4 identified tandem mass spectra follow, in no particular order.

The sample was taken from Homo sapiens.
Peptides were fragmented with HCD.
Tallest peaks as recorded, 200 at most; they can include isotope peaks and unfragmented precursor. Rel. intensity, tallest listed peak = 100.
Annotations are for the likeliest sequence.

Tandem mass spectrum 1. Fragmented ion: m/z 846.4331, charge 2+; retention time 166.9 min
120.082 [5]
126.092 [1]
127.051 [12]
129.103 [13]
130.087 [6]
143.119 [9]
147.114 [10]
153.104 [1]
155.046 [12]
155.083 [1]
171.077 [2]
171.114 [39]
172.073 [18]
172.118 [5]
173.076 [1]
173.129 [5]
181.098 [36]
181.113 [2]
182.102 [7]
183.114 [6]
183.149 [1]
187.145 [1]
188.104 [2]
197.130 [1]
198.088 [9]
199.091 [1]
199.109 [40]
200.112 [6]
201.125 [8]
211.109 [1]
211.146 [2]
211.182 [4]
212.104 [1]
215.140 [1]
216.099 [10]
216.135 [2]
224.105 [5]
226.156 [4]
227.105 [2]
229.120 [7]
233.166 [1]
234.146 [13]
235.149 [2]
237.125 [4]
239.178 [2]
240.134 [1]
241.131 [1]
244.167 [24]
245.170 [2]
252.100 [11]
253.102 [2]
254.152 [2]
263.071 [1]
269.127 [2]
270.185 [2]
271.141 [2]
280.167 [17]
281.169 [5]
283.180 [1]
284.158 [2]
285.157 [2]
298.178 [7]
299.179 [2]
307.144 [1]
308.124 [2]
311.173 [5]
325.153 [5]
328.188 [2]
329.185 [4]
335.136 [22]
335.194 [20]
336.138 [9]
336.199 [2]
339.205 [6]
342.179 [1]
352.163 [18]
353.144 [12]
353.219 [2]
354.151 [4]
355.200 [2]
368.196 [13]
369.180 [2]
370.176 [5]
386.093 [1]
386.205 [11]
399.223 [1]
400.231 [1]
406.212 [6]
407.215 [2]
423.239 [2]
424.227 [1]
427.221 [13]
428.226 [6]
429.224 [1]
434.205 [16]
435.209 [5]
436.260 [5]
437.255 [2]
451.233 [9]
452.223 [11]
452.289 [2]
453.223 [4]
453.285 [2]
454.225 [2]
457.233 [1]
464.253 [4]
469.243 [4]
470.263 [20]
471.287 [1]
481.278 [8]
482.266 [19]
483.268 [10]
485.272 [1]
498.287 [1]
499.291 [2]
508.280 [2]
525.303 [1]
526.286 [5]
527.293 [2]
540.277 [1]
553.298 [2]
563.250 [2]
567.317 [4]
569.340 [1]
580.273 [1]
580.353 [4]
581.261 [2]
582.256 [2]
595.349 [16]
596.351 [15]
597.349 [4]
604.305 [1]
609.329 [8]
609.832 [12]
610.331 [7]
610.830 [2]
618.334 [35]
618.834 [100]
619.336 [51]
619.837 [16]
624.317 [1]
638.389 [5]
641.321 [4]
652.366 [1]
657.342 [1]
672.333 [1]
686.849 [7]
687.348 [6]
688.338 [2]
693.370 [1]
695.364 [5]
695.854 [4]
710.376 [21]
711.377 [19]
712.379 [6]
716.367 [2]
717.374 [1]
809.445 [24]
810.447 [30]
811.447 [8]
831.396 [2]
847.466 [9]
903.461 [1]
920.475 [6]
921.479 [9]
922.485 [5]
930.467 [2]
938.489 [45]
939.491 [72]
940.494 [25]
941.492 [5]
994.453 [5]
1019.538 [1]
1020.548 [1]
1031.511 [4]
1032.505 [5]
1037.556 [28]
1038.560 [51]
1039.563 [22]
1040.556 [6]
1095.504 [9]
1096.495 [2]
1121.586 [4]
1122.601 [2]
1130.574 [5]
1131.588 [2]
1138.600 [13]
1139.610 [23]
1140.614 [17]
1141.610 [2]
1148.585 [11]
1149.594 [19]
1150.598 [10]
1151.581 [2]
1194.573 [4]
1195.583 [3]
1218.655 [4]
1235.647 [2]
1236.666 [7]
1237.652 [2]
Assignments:
  120.08 Imm-F
  129.10 y1-18
  130.09 y1-17
  147.11 y1
  216.14 y2-18
  234.15 y2
  235.15 y2+i
  269.13 b2-17
  280.17 internal PTV-18
  281.17 internal PTV-18+i
  298.18 internal PTV
  299.18 internal PTV+i
  328.19 internal VEV
  335.19 y3
  336.20 y3+i
  370.18 internal GNPT
  427.22 internal PTVE
  428.23 internal PTVE+i
  457.23 internal EVDL
  464.25 y4-18
  482.27 y4
  483.27 y4+i
  526.29 internal PTVEV
  527.29 internal PTVEV+i
  595.35 y5
  609.33 y11-18^2
  609.83 y11-18^2+i
  610.33 y11-18^2+2i
  610.83 y11-18^2+3i
  618.33 y11^2
  641.32 internal PTVEVD
  710.38 y6
  711.38 y6+i
  712.38 y6+2i
  809.45 y7
  920.48 y8-18
  938.49 y8
  1019.54 y9-18
  1020.55 y9-18+i
  1037.56 y9
  1121.59 y10-17
  1138.60 y10
  1235.65 y11
First choice: [+42.0106]-SRGNPTVEVDLFTSK (prob. 0.90)
Backbone bonds with an ion: 11 of 14; Source protein: Alpha-enolase (ENO1, P06733); Location: 14-28; Protein's organism: Homo sapiens

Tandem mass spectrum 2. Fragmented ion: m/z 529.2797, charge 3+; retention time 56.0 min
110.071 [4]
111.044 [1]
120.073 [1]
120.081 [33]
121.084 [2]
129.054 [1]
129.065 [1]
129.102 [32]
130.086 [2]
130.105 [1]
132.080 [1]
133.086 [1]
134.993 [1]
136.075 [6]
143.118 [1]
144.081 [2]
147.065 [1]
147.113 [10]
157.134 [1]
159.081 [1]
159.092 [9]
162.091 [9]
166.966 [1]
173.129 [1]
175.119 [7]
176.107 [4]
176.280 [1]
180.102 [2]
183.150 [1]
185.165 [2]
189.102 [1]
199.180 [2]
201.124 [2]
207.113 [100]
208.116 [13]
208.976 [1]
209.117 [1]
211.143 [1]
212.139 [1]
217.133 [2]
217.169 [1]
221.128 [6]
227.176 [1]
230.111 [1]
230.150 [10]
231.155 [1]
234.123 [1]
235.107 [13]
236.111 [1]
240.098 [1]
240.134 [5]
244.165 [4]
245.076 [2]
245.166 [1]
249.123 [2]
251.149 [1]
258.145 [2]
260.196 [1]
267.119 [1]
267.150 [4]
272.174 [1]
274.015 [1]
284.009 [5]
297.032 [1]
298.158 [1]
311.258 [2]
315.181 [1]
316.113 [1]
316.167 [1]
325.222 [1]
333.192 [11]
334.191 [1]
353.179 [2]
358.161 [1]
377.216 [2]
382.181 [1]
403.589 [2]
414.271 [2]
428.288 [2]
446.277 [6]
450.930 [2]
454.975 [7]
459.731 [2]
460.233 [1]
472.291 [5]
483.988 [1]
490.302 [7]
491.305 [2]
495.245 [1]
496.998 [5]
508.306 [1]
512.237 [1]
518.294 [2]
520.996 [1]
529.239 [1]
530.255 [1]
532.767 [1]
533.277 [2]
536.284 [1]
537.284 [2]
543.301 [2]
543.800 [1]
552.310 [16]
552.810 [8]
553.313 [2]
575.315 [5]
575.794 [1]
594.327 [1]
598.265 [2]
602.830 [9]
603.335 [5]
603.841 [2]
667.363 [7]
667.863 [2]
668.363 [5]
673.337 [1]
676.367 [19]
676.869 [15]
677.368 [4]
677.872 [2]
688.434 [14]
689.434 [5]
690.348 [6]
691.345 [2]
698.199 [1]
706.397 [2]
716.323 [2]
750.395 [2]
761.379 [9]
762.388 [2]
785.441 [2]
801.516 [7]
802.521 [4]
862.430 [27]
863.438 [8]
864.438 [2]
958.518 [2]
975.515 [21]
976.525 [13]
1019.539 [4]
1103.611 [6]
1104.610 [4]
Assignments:
  120.08 Imm-F
  121.08 Imm-F+i
  129.10 y1-18
  130.09 y1-17
  130.11 y1-18+i
  147.11 y1
  159.09 Imm-W
  207.11 a2
  208.12 a2+i
  209.12 a2+2i
  212.14 internal TK-18
  221.13 internal FT-28
  230.15 internal TK
  231.16 internal TK+i
  235.11 b2
  236.11 b2+i
  245.08 internal DE
  249.12 internal FT
  315.18 y2-18
  316.11 internal ADE
  316.17 y2-17
  333.19 y2
  334.19 y2+i
  358.16 internal DEL
  377.22 internal FTK
  382.18 b3
  414.27 internal KLTA
  446.28 y3
  490.30 internal FTKL
  491.31 internal FTKL+i
  543.30 y9-18^2
  543.80 y9-18^2+i
  552.31 y9^2
  552.81 y9^2+i
  553.31 y9^2+2i
  575.32 y4
  602.83 y10^2
  603.34 y10^2+i
  603.84 y10^2+2i
  667.36 y11-18^2
  667.86 y11-18^2+i
  676.37 y11^2
  676.87 y11^2+i
  677.37 y11^2+2i
  677.87 y11^2+3i
  690.35 y5
  691.35 y5+i
  706.40 b6-18
  761.38 y6
  762.39 y6+i
  862.43 y7
  863.44 y7+i
  864.44 y7+2i
  975.52 y8
  976.53 y8+i
  1103.61 y9
  1104.61 y9+i
First choice: SFFTKLTADELWK (prob. 0.99)
Backbone bonds with an ion: 11 of 12; Source protein: Small ribosomal subunit protein uS5m (MRPS5, P82675); Location: 88-100; Protein's organism: Homo sapiens

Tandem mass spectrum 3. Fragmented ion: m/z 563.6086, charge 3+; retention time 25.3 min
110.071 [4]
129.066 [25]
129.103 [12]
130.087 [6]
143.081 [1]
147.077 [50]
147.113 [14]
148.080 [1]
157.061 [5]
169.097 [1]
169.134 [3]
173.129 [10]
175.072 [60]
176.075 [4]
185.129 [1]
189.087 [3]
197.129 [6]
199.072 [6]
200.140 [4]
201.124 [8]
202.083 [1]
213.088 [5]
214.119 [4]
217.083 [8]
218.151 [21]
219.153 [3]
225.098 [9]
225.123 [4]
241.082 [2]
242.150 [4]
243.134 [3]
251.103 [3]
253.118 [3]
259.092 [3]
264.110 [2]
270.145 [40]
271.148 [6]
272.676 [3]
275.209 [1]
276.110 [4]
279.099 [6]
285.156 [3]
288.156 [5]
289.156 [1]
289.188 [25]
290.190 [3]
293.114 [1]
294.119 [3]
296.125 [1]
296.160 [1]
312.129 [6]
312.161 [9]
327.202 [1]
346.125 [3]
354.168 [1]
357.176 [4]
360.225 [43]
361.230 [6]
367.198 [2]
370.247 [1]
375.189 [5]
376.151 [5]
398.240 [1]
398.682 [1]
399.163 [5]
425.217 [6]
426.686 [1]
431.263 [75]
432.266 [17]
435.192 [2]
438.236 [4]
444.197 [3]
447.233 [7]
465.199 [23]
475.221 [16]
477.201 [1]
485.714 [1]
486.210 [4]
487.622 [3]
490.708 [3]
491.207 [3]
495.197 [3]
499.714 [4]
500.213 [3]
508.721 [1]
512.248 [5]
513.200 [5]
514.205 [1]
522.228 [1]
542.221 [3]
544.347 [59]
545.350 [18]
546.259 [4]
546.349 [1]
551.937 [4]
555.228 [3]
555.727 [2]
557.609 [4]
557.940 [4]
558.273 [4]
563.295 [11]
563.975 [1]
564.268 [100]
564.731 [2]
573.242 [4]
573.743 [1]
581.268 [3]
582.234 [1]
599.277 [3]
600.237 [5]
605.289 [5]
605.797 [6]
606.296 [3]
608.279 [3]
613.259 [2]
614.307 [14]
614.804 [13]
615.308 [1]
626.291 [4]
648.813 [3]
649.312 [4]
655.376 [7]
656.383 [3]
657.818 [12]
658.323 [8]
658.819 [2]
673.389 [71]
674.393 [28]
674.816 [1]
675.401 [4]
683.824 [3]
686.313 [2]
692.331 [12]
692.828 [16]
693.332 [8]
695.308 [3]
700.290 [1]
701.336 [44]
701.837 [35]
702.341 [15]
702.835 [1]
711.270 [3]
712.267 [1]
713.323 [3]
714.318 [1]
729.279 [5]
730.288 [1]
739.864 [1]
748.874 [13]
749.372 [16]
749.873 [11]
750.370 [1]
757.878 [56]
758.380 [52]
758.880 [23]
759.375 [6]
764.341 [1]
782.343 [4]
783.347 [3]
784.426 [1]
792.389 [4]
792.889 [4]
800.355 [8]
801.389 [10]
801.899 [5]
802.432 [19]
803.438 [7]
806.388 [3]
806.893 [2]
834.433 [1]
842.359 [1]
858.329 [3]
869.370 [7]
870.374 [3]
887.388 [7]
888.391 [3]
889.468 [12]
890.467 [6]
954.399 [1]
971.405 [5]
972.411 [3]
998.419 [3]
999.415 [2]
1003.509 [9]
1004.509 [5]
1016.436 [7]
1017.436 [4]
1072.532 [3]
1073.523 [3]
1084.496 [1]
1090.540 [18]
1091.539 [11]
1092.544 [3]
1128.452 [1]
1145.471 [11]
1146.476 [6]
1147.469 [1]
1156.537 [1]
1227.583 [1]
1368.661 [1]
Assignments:
  110.07 Imm-H
  129.10 y1-18
  130.09 y1-17
  143.08 internal AA
  147.08 a2
  147.11 y1
  148.08 a2+i
  157.06 b2-18
  175.07 b2
  176.08 b2+i
  185.13 internal LA
  189.09 internal SE-28
  199.07 internal SE-18
  200.14 y2-18
  201.12 y2-17
  202.08 internal SN
  214.12 internal AAA
  217.08 internal SE
  218.15 y2
  219.15 y2+i
  225.10 internal SH
  225.12 internal EL-18
  241.08 internal EE-18
  243.13 internal EL
  259.09 internal EE
  270.15 b3-18
  271.15 b3-18+i
  272.68 y6^2
  285.16 internal AAAA
  288.16 b3
  289.16 b3+i
  289.19 y3
  290.19 y3+i
  294.12 internal SSH-18
  312.13 internal SSH
  327.20 internal LAAA
  346.13 internal SEE
  357.18 b4-18
  360.23 y4
  361.23 y4+i
  375.19 b4
  399.16 internal SSHS
  425.22 internal LSSH
  431.26 y5
  432.27 y5+i
  435.19 b9-18^2
  444.20 b9^2
  499.71 b10-18^2
  500.21 b10-18^2+i
  508.72 b10^2
  544.35 y6
  545.35 y6+i
  546.35 y6+2i
  557.61 parent-18^3
  557.94 parent-18^3+i
  558.27 parent-18^3+2i
  573.24 b11^2
  573.74 b11^2+i
  581.27 b6-18
  599.28 b6
  614.31 y12^2
  614.80 y12^2+i
  615.31 y12^2+2i
  648.81 y13-18^2
  649.31 y13-17^2
  655.38 y7-18
  656.38 y7-18+i
  657.82 y13^2
  658.32 y13^2+i
  658.82 y13^2+2i
  673.39 y7
  674.39 y7+i
  675.40 y7+2i
  686.31 b7
  692.33 y14-18^2
  692.83 y14-17^2
  693.33 y14-17^2+i
  701.34 y14^2
  701.84 y14^2+i
  702.34 y14^2+2i
  748.87 y15-18^2
  749.37 y15-17^2
  749.87 y15-17^2+i
  750.37 y15-17^2+2i
  757.88 y15^2
  758.38 y15^2+i
  758.88 y15^2+2i
  759.38 y15^2+3i
  782.34 b8-18
  783.35 b8-18+i
  784.43 y8-18
  792.39 y16-18^2
  792.89 y16-18^2+i
  800.36 b8
  801.39 y16^2
  802.43 y8
  803.44 y8+i
  869.37 b9-18
  870.37 b9-18+i
  887.39 b9
  888.39 b9+i
  889.47 y9
  890.47 y9+i
  998.42 b10-18
  999.42 b10-18+i
  1003.51 y10
  1004.51 y10+i
  1016.44 b10
  1017.44 b10+i
  1072.53 y11-18
  1090.54 y11
  1091.54 y11+i
  1092.54 y11+2i
  1128.45 b11-17
  1145.47 b11
  1146.48 b11+i
First choice: SSLSSHSNSEELAAAAK (prob. 0.99)
Backbone bonds with an ion: 16 of 16; Source protein: Disabled homolog 2-interacting protein (DAB2IP, Q5VWQ8); Location: 855-871; Protein's organism: Homo sapiens

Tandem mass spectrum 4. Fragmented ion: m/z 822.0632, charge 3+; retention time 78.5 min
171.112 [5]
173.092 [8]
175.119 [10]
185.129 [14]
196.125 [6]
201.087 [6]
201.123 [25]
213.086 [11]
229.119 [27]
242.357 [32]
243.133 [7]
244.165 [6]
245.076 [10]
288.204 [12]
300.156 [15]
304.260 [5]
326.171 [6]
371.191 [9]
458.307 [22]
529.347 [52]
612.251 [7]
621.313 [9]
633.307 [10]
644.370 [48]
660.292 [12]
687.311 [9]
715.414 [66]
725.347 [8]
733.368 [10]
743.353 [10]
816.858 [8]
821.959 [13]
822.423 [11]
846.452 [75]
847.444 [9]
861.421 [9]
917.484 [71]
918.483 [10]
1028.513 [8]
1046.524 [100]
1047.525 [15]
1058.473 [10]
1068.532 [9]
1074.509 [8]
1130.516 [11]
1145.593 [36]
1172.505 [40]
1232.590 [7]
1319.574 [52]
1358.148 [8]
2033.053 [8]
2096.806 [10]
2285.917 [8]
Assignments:
  171.11 internal GI
  173.09 internal EA-28
  175.12 y1
  185.13 b2
  201.09 internal EA
  201.12 internal TV
  229.12 internal VE
  245.08 internal ED
  288.20 y2
  300.16 b3
  371.19 b4
  458.31 y4
  529.35 y5
  644.37 y6
  715.41 y7
  725.35 b8-18
  743.35 b8
  846.45 y8
  861.42 y16^2
  917.48 y9
  918.48 y9+i
  1028.51 y10-18
  1046.52 y10
  1047.53 y10+i
  1058.47 b11
  1074.51 y21-17^2
  1145.59 y11
  1172.51 b12
  1232.59 parent^2
  1319.57 b13
First choice: LADAGDTVEDANFVEAMADAGILR (prob. 0.99)
Backbone bonds with an ion: 16 of 23; Source protein: Leucine--tRNA ligase, cytoplasmic (LARS1, Q9P2J5); Location: 743-766; Protein's organism: Homo sapiens